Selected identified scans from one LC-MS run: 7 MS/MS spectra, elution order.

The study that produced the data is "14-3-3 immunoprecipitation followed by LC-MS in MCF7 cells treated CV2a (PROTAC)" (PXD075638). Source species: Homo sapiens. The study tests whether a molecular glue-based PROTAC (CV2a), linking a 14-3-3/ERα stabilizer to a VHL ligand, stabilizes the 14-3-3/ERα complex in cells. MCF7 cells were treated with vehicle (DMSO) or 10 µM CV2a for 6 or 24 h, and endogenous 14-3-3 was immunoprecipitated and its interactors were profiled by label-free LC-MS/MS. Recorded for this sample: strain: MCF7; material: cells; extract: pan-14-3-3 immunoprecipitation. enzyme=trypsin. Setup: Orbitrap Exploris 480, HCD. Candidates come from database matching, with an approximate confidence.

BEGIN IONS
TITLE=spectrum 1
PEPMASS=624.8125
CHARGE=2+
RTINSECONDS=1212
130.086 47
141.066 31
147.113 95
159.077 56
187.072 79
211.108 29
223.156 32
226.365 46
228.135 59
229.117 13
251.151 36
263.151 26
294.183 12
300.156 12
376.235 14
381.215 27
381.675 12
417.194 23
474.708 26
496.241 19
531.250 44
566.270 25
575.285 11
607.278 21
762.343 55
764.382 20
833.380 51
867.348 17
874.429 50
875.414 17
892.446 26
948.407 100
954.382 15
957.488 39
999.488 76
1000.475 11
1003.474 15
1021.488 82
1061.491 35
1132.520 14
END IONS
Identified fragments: 147.113 is y1 | 764.382 is y6 | 892.446 is y7 | 1021.488 is y8 | 228.135 is b2 | 130.086 is y1-NH3 | 874.429 is y7-H2O | 875.414 is y7-NH3 | 957.488 is y8-CH4SO | 1003.474 is y8-H2O | 1132.520 is y9-NH3 | 566.270 is y9-H2O²⁺ | 211.108 is b2-NH3
Candidates:
* VQEQEM(ox)ELVK: 0.99
Mass error: +3.0 ppm; Intensity explained: 36%

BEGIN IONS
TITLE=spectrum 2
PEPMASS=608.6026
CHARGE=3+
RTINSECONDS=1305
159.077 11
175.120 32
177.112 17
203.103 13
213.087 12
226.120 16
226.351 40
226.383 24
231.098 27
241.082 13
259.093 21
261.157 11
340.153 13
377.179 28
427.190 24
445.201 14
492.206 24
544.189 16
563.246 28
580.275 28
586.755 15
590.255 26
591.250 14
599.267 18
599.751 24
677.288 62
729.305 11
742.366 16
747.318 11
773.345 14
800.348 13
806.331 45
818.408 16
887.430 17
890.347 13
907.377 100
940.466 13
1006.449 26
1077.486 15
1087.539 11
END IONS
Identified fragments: 175.120 is y1 | 377.179 is y3 | 492.206 is y4 | 563.246 is y5 | 677.288 is y6 | 806.331 is y7 | 907.377 is y8 | 1006.449 is y9 | 1077.486 is y10 | 259.093 is b2 | 747.318 is b8 | 890.347 is y8-NH3 | 241.082 is b2-H2O | 340.153 is b3-H2O | 729.305 is b8-H2O | 800.348 is b9-H2O | 231.098 is a2 | 159.077 is internal SA
Candidates:
* EEVSGSSAAVTENADSDR: 0.99
Mass error: +2.3 ppm; Intensity explained: 55%

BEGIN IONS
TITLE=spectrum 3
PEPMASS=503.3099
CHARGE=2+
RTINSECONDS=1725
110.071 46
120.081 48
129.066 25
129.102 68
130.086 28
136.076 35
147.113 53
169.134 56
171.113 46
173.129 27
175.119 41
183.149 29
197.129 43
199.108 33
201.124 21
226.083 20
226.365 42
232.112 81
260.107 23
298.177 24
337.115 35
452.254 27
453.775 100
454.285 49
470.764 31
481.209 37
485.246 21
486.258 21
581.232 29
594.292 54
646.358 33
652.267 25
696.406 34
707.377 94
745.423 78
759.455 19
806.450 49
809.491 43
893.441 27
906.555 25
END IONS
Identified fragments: 147.113 is y1 | 696.406 is y6 | 809.491 is y7 | 453.775 is y8²⁺ | 197.129 is b2 | 129.102 is y1-H2O | 130.086 is y1-NH3 | 169.134 is a2
Candidates:
* VPLQNPPIK: 0.99
Mass error: +3.4 ppm; Intensity explained: 26%

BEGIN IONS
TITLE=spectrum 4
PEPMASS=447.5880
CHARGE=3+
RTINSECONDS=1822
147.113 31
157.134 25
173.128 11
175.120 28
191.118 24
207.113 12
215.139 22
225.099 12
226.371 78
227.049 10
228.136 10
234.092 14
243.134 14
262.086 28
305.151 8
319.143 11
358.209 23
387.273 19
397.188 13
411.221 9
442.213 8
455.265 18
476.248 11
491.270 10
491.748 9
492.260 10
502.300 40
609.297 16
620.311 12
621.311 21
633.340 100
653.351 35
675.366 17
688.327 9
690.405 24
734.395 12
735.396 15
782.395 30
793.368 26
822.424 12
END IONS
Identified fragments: 147.113 is y1 | 225.099 is b2 | 319.143 is b5²⁺ | 442.213 is b7²⁺ | 491.748 is b8²⁺
Candidates:
* SHFQHVFVIVK: 0.90
Mass error: +1.5 ppm; Intensity explained: 9%
Apparently also in the isolation window: TC(cam)MDVLR, charge 2, m/z 447.71; its peaks: 175.120 is y1 | 262.086 is b2 | 387.273 is y3 | 502.300 is y4 | 633.340 is y5 | 793.368 is y6

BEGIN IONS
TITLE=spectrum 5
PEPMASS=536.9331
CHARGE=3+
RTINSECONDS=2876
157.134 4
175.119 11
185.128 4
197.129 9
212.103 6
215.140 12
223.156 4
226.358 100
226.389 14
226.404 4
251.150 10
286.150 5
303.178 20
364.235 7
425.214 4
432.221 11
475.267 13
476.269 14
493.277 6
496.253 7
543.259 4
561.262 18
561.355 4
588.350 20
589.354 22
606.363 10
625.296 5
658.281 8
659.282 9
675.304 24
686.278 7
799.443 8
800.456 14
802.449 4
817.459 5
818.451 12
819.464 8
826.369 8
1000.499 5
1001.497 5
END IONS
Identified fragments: 175.119 is y1 | 425.214 is y3 | 496.253 is y4 | 625.296 is y5 | 826.369 is y8 | 185.128 is b2 | 561.262 is y11-H2O²⁺ | 157.134 is a2
Candidates:
* LAVDALAEGGSEAYSR: 0.90
Mass error: -1.0 ppm; Intensity explained: 13%

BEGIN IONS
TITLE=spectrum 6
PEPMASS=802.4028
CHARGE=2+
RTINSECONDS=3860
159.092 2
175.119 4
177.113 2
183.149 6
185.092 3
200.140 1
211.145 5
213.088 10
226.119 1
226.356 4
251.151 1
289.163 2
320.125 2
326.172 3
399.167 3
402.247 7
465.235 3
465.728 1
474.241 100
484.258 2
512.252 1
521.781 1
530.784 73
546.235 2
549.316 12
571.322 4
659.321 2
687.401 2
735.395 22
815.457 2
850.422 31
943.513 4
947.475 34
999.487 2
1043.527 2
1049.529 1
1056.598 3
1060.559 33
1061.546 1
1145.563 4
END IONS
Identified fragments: 175.119 is y1 | 402.247 is y3 | 687.401 is y5 | 815.457 is y6 | 943.513 is y7 | 1056.598 is y8 | 159.092 is imm(W)
Candidates:
* SSMNQLQQWVNLR: 0.90
Mass error: -1.6 ppm; Intensity explained: 6%

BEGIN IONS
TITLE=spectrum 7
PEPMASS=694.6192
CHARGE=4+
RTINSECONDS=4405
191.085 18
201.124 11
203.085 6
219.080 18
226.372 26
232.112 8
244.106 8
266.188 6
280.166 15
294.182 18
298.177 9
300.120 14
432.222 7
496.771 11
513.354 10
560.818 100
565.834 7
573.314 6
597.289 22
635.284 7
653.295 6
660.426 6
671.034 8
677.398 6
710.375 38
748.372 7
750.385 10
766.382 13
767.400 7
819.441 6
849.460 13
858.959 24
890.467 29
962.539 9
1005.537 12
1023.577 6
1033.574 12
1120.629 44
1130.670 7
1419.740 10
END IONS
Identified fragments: 513.354 is y4 | 660.426 is y5 | 1023.577 is y8 | 1120.629 is y9 | 560.818 is y9²⁺ | 1419.740 is y12 | 710.375 is y12²⁺ | 858.959 is y15²⁺ | 219.080 is b2 | 653.295 is b6 | 766.382 is b7 | 635.284 is b6-H2O | 748.372 is b7-H2O | 191.085 is a2 | 201.124 is internal LS | 280.166 is internal PSL-H2O | 294.182 is internal PPV | 298.177 is internal PSL | 300.120 is internal PSD | 597.289 is internal PSLPSD
Candidates:
* SMLSSFLPPVPSLPSDPPEHFPLRK: 0.90
Mass error: +0.4 ppm; Intensity explained: 66%